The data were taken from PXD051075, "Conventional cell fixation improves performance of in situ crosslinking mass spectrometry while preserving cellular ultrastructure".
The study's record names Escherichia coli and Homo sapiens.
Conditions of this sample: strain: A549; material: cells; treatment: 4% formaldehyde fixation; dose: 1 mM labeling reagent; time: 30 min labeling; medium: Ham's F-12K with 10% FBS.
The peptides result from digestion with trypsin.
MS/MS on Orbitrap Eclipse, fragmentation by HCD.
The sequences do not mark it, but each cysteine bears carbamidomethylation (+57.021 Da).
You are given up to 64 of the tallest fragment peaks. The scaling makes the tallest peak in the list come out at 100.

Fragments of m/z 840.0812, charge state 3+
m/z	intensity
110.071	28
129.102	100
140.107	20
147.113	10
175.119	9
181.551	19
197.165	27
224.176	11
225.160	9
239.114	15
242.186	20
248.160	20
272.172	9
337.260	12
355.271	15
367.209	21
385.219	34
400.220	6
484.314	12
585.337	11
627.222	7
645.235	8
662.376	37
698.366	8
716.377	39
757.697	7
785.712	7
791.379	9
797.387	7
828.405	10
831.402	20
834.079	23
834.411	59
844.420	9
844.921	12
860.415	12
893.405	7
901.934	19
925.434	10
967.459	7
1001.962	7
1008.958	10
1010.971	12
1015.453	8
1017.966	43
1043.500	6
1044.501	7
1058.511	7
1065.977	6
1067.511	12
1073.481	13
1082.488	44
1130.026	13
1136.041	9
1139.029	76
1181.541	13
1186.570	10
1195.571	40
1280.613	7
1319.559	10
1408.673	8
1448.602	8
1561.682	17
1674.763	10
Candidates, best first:
1) KLLEGEESRLESGMQN[Deamidated]MSIHTK, probability 0.99
Mods: deamidation on N16
Molecular formula: C104H176N30O38S2
Calculated monoisotopic mass: 2517.2203 Da
Precursor error: +0.6 ppm
Explained intensity: 74%
Bond coverage: 12 of 21
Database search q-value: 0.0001
Protein match: Keratin, type II cytoskeletal 8 (KRT8, P05787)
Residues: 393-414
Organism: Homo sapiens
Residues whose order the peaks leave open: G5-E7, S8-Q15
Fragment ions: 129.102 = y1-H2O; 1139.029 = y20++; 834.411 = precursor-NH3+++; 1082.488 = y19++; 1017.966 = y18++; 1195.571 = y21++; 716.377 = y6; 385.219 = y3; 110.071 = imm. H; 834.079 = precursor-H2O+++; 367.209 = y3-H2O; 248.160 = y2; 831.402 = y7; 242.186 = b2; 901.934 = b16++; 355.271 = b3; 239.114 = int HT; 1073.481 = y9-NH3; 1130.026 = y20-H2O++; 337.260 = b3-H2O; 1067.511 = b19++; 484.314 = b4; 844.921 = b15++ iso1; 1010.971 = b18++; 860.415 = y15++; 585.337 = y5; 224.176 = b2-H2O; 1186.570 = b21++; 147.113 = y1; 1008.958 = y18-H2O++; 844.420 = b15++; 1136.041 = b20++; 225.160 = b2-NH3; 698.366 = y6-H2O; 797.387 = y21+++; 967.459 = b17++; 1001.962 = b18-H2O++; 1058.511 = b19-H2O++